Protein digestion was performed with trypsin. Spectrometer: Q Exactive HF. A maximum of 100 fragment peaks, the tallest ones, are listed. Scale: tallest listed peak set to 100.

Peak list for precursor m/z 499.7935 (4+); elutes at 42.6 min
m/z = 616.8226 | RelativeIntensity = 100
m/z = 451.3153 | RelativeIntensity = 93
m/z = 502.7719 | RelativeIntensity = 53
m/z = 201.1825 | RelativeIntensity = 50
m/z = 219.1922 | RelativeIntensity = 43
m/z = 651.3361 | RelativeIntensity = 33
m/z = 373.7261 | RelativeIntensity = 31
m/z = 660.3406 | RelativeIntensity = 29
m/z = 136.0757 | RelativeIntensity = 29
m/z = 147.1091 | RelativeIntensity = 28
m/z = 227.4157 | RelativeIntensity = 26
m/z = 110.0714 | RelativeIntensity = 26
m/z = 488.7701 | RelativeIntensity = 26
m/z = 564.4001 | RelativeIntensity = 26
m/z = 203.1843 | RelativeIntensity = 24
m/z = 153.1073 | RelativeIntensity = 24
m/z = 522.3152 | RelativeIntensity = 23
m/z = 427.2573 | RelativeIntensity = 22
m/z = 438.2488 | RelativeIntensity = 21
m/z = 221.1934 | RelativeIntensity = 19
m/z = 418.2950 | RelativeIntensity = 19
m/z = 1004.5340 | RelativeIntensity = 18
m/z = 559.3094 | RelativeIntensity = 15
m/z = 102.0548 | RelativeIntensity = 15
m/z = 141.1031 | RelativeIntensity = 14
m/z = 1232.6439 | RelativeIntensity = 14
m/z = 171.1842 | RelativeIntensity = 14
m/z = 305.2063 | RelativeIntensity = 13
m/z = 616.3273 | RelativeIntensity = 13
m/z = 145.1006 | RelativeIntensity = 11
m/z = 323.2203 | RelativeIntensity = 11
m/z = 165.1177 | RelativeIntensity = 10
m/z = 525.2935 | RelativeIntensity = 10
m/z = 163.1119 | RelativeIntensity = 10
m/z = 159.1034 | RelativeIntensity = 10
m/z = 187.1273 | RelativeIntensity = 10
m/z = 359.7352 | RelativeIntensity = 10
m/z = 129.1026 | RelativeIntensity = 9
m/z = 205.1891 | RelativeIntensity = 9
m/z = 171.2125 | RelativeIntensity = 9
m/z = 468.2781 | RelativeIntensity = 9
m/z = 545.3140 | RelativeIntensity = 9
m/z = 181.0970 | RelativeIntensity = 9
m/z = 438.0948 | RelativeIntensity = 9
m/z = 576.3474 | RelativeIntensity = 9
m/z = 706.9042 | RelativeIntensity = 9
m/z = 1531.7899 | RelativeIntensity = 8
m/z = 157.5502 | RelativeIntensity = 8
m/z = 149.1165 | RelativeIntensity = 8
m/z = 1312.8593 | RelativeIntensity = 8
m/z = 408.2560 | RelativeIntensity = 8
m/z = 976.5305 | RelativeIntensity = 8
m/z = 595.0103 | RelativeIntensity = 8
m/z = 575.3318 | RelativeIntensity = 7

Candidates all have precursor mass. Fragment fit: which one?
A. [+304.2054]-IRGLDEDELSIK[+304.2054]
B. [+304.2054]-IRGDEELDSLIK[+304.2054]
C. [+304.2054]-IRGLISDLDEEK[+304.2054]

B

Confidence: 99%
Identified fragments:
* 102.0548 = imm(E)
* 373.7261 = b4++
* 418.2950 = b1+
* 438.2488 = b5++
* 451.3153 = y1+
* 502.7719 = b6++
* 559.3094 = b7++
* 564.4001 = y2+
* 616.8226 = b8++
* 651.3361 = b9-H2O++
* 660.3406 = b9++
* 976.5305 = a6+
* 1004.5340 = b6+
* 1232.6439 = b8+